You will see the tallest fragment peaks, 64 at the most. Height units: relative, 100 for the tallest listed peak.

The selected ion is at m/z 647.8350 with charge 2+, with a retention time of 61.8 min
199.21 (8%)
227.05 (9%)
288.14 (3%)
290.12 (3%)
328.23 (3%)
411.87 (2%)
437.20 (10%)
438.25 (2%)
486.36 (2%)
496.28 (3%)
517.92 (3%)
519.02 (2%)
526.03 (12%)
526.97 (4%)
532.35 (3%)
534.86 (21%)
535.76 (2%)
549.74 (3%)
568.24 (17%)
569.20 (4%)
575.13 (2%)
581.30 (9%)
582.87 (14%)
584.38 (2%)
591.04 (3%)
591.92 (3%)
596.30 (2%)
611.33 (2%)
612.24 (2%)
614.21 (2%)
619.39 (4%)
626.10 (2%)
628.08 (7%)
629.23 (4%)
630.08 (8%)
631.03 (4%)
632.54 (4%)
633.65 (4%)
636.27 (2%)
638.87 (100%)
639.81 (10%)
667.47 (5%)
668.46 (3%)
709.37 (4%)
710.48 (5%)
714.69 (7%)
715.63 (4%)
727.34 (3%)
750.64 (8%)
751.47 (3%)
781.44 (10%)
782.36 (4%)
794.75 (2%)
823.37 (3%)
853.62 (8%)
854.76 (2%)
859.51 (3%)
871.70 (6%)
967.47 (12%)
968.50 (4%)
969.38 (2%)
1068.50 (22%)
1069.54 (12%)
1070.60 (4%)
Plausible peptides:
  LLTWNVMFDR [high]
Elemental formula: C60H91N15O15S; Calculated monoisotopic mass: 1293.6540 Da; Error: +1.1 ppm; Share of listed intensity explained: 63%; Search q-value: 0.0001; Observed mass: 1293.655 Da; Order taken from the database: D9-R10
What each peak is:
638.87  precursor-H2O^2+
1068.50  y8
534.86  y8^2+
568.24  y4
967.47  y7
526.03  y8-H2O^2+
1069.54  y8 M+1
781.44  y6
437.20  y3
227.05  b2
199.21  a2
667.47  y5
710.48  b6-NH3
782.36  y6 M+1
709.37  b6-H2O
968.50  y7 M+1
569.20  y4 M+1
496.28  b4-H2O
328.23  b3
668.46  y5 M+1
290.12  y2
727.34  b6
438.25  y3 M+1
611.33  b5-NH3
486.36  a4

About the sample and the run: The sample was obtained from Trypanosoma brucei brucei TREU927. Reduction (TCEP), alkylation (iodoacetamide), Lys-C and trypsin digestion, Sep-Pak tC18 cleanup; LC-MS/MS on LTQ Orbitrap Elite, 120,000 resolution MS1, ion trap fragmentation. Sample conditions: strain: TREU927; material: affinity-purified mitoribosomal small subunit assembly intermediate. Enzymatic digestion was performed using trypsin. Data were collected on LTQ Orbitrap Elite. Fragments were measured at unit resolution, so match them within 0.5 m/z.